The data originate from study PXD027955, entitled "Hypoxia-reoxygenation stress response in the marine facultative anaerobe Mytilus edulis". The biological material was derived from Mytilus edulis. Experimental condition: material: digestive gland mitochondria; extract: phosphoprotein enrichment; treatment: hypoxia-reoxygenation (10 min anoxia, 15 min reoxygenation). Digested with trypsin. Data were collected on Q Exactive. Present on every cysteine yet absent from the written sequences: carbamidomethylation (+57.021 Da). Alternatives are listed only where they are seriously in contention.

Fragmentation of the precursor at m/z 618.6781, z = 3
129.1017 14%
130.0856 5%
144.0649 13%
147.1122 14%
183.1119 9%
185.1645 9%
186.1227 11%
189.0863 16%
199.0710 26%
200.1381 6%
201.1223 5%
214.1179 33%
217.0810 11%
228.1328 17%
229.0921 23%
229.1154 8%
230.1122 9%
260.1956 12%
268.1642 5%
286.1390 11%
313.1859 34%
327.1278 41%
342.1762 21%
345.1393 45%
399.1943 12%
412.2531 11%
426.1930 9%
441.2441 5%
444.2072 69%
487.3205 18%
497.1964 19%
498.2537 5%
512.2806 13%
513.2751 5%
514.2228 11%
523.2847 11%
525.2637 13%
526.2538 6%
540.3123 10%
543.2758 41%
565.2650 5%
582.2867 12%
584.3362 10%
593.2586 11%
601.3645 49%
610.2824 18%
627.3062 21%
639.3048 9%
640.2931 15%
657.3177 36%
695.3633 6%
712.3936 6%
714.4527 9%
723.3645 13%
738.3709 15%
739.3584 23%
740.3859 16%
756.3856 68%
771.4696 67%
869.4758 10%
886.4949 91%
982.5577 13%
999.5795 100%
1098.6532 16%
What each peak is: [(147.1122, "y1 +K"), (260.1956, "y2 +L"), (487.3205, "y4 +NI"), (601.3645, "y5 +N"), (714.4527, "y6 +I"), (771.4696, "y7 +G"), (886.4949, "y8 +D"), (999.5795, "y9 +L"), (1098.6532, "y10 +V"), (217.0810, "b2 +DT"), (345.1393, "b3 +Q"), (444.2072, "b4 +V"), (543.2758, "b5 +V"), (657.3177, "b6 +N"), (756.3856, "b7 +V"), (129.1017, "y1-H2O"), (130.0856, "y1-NH3"), (584.3362, "y5-NH3"), (869.4758, "y8-NH3"), (982.5577, "y9-NH3"), (199.0710, "b2-H2O"), (327.1278, "b3-H2O"), (426.1930, "b4-H2O"), (525.2637, "b5-H2O"), (526.2538, "b5-NH3"), (639.3048, "b6-H2O"), (640.2931, "b6-NH3"), (738.3709, "b7-H2O"), (739.3584, "b7-NH3"), (189.0863, "a2"), (186.1227, "internal-VN-CO"), (200.1381, "internal-QV-CO"), (201.1223, "internal-LD-CO"), (214.1179, "internal-VN"), (228.1328, "internal-QV"), (229.0921, "internal-NN"), (229.1154, "internal-LD"), (230.1122, "internal-TQ"), (286.1390, "internal-LDG"), (313.1859, "internal-VVN"), (342.1762, "internal-INN"), (399.1943, "internal-GINN"), (412.2531, "internal-VVNV"), (441.2441, "internal-QVVN")]
Ranking:
- DTQVVNVVLDGINNILK: fairly high
Modifications: none; Formula: C81H140N22O27; Error: -7.2 ppm; Share of listed intensity explained: 83%; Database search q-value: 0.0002; Neutral mass: 1853.012 Da; Order taken from the database: D1-T2, N14-I15